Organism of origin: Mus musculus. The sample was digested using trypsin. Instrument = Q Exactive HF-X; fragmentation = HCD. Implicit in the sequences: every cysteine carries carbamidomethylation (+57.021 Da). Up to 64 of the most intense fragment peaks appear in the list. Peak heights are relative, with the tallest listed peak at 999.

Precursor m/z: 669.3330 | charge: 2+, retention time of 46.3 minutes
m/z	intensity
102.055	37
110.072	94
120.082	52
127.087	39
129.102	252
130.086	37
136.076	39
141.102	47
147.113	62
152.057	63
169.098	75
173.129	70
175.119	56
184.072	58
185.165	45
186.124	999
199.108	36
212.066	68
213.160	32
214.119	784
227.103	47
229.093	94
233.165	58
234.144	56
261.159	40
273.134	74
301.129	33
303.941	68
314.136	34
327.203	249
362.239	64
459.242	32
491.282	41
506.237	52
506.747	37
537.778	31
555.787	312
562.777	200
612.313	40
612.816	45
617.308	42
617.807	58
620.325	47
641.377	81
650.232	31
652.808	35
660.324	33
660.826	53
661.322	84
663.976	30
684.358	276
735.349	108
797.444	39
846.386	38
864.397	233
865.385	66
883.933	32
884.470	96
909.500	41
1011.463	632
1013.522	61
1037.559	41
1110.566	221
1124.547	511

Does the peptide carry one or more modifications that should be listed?
No modifications to list.

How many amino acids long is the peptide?
The peptide is 11 residues long.

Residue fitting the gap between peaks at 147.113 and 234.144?
The residue mass of serine (S) is 87.032, which matches the gap of 87.031.

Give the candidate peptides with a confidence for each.
NVIFEDEEKSK
Match probability: 99%

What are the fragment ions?
ion	m/z
a2	186.124
b2	214.119
y8	1011.463
y9	1124.547
y1-H2O	129.102
b3	327.203
y7	864.397
y9^2	562.777
y6	735.349
prec-NH3^2+i	661.322
y3	362.239
y1	147.113
int. IF-CO	233.165
y2	234.144
prec-NH3^2	660.826
y8^2	506.237
immonium F	120.082
y5	620.325
y10^2+i	612.816
int. VI-CO	185.165
y4	491.282
int. IF	261.159
y10^2	612.313
y7-H2O	846.386
immonium E	102.055
y1-NH3	130.086
prec-H2O^2	660.324
int. VI	213.160
Probably mixed in: NNPESLPQHFR, 2+, precursor 669.83. Ions: y1 175.119, b2 229.093, y5 684.358, y6 797.444, y7 884.470, y8 1013.522, y9 1110.566